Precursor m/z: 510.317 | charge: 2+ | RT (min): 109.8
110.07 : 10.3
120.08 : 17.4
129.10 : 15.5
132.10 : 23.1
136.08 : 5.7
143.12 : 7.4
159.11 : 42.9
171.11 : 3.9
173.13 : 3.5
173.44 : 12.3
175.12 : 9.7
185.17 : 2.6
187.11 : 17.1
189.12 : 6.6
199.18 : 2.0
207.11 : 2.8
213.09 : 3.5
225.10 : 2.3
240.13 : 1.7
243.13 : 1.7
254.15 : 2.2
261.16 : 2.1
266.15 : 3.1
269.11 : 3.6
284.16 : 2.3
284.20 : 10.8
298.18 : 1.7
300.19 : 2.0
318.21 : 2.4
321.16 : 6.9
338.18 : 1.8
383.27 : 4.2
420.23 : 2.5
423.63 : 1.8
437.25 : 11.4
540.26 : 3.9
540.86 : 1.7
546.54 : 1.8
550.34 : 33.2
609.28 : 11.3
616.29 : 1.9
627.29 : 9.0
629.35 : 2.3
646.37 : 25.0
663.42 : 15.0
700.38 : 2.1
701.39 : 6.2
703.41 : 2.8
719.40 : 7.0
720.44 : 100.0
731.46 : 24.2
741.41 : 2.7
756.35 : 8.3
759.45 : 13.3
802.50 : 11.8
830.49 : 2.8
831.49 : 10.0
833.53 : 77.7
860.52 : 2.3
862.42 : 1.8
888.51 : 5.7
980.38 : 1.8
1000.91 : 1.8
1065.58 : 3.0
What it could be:
- SVIGIIVYR | 99%
Elemental formula: C48H82N12O12
Bonds covered: 7 of 8
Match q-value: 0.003
Organism: Homo sapiens
Measured neutral mass: 1018.619 Da
Interpreted peaks: y1 +R = 175.12, y2 +Y = 338.18, y3 +V = 437.25, y4 +I = 550.34, y5 +I = 663.42, y6 +G = 720.44, y7 +I = 833.53, b2 +SV = 187.11, b3 +I = 300.19, y2-NH3 = 321.16, y3-NH3 = 420.23, y6-NH3 = 703.41, a2 = 159.11, int IG-CO = 143.12, int IG = 171.11, int IGI = 284.20, int VIGI = 383.27, Y immonium = 136.08

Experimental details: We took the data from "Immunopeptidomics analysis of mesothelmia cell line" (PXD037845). The specimen is from Homo sapiens. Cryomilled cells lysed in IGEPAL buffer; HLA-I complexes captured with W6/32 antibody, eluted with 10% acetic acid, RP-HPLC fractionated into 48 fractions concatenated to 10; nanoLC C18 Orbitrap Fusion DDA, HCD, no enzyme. The analysis was done without digesting the sample with a protease. For these measurements the instrument was Orbitrap Fusion.